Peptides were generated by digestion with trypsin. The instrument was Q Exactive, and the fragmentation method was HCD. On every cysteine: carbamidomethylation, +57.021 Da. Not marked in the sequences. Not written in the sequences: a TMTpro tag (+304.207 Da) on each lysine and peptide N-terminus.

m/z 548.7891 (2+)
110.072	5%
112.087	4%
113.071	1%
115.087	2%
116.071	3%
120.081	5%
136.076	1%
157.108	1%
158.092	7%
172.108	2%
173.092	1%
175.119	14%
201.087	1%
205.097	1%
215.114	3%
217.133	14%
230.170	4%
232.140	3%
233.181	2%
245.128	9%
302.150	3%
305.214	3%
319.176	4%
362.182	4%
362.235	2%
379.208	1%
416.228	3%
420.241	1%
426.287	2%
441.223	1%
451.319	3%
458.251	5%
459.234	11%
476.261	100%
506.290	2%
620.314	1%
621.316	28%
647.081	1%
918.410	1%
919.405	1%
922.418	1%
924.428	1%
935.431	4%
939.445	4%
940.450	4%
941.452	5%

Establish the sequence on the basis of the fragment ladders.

The precursor has m/z 548.7891 and charge 2+, which gives a neutral mass of 1095.564 Da.

y ladder as read from the C-terminus, with water plus a proton (19.018) as the base:
y1 175.119: +156.101 = R
y2 232.140: +57.021 = G
y3 379.208: +147.068 = F
y4 476.261: +97.053 = P
Remainder from the last y ion to MH+: 620.31 = residues left unassigned

b series, N-terminal residue first, counted from a proton (1.007):
b1 362.235: +361.228 = G with the terminal +304.21
b3 506.290: +144.055 = a gap consistent with G + S
b4 621.316: +115.026 = D

From these steps alone: G(144.055 Da)DPFGR.

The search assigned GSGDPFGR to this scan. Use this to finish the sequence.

144.055 = SG (calculated 144.053)
Its calculated mass is 1095.563 Da, and the precursor gives 1095.564.

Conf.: 99%
Peak annotations: y(4) 476.26, b(4) 621.32, y(1) 175.12, int(PF-CO) 217.13, y(4)-NH3 459.23, int(PF) 245.13, y(1)-NH3 158.09, y(4)-H2O 458.25, imm(F) 120.08, y(3)-NH3 362.18, imm(R-NH3) 112.09, y(2) 232.14, int(PFG) 302.15, y(2)-NH3 215.11, tag ion 305.21, b(1) 362.24, b(3) 506.29, y(3) 379.21, y(1)-H2O 157.11, int(FG) 205.10